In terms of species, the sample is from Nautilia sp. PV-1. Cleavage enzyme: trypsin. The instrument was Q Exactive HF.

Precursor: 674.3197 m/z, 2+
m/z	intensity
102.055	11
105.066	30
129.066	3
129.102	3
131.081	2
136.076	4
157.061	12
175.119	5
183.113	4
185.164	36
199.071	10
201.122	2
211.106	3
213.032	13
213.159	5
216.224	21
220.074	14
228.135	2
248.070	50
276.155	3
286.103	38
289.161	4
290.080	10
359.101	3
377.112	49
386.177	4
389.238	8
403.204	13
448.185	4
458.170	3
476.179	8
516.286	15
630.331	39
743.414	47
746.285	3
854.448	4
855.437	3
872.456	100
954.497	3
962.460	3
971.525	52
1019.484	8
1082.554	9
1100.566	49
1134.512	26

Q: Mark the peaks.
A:
| m/z | ion |
|---|---|
| 175.12 | y(1) +R |
| 289.16 | y(2) +N |
| 403.20 | y(3) +N |
| 516.29 | y(4) +I |
| 630.33 | y(5) +N |
| 743.41 | y(6) +L |
| 872.46 | y(7) +E |
| 971.53 | y(8) +V |
| 1100.57 | y(9) +E |
| 248.07 | b(2) +SC(cam) |
| 377.11 | b(3) +E |
| 476.18 | b(4) +V |
| 386.18 | y(3)-NH3 |
| 854.45 | y(7)-H2O |
| 855.44 | y(7)-NH3 |
| 954.50 | y(8)-NH3 |
| 1082.55 | y(9)-H2O |
| 359.10 | b(3)-H2O |
| 458.17 | b(4)-H2O |
| 220.07 | a(2) |
| 448.19 | a(4) |
| 228.14 | LN internal |
| 290.08 | C(cam)E internal |
| 102.06 | immonium E |

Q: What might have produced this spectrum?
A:
- SC(cam)EVELNINNR (0.99)

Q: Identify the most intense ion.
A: m/z 872.456 is y(7): the last 7 residues (ELNINNR), charge 1+.

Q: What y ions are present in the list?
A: y1, y2, y3, y4, y5, y6, y7, y8 and y9.

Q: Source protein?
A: Polyribonucleotide nucleotidyltransferase (NAMH_0858, B9L9F3, Nautilia profundicola), residues 2 to 12.

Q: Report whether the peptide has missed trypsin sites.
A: Zero missed sites.